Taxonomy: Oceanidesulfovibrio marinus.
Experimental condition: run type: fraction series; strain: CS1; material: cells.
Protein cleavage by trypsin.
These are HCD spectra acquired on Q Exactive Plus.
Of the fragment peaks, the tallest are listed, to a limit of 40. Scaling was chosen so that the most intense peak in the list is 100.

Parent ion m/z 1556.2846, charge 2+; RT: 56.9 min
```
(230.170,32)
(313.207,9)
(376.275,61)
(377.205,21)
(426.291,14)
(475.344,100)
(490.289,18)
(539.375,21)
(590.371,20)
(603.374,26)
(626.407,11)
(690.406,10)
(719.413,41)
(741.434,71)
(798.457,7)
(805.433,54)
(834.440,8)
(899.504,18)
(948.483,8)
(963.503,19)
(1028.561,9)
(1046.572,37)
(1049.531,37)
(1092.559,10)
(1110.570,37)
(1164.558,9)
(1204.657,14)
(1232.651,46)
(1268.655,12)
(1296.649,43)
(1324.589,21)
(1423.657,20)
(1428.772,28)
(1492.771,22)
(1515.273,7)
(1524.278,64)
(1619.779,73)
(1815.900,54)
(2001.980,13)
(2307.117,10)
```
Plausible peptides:
1. (+229.16)-M(+15.99)LLSDGTFWPVPVVC(+57.02)DTNDEDVK(+229.16), probability 99%
Modifications: a TMT 6/10/11-plex tag on the N-terminus, oxidation on M1, carbamidomethylation on C15 and a TMT 6/10/11-plex tag on K23 | Monoisotopic mass: 3110.5346 Da | Share of listed intensity explained: 97% | Cleavages seen: 19 of 22 | Source protein: sulfate adenylyltransferase (sat, A0A6P1ZKR7) | Organism: Oceanidesulfovibrio marinus | Order not fixed by the main ion series: G6-T7, P10-V11, P12-V13
Interpreted peaks: 475.344 [y2], 1619.779 [y12], 741.434 [b5-CH4SO], 1524.278 [p-CH4SO++], 376.275 [y1], 805.433 [b5], 1815.900 [y14], 1232.651 [b9-CH4SO], 1296.649 [b9], 719.413 [y4], 1049.531 [y7], 1046.572 [b8-CH4SO], 1110.570 [b8], 230.170 [tag ion], 1428.772 [b11-CH4SO], 603.374 [b3], 1492.771 [b11], 377.205 [b1], 539.375 [b3-CH4SO], 1324.589 [y9], 590.371 [y3], 1423.657 [y10], 963.503 [b7], 899.504 [b7-CH4SO], 490.289 [b2], 426.291 [b2-CH4SO], 2001.980 [y15], 1268.655 [a9], 626.407 [b4-CH4SO], 690.406 [b4], 2307.117 [y18], 1092.559 [b8-H2O], 1164.558 [y8], 834.440 [y5], 948.483 [y6], 798.457 [b6-CH4SO]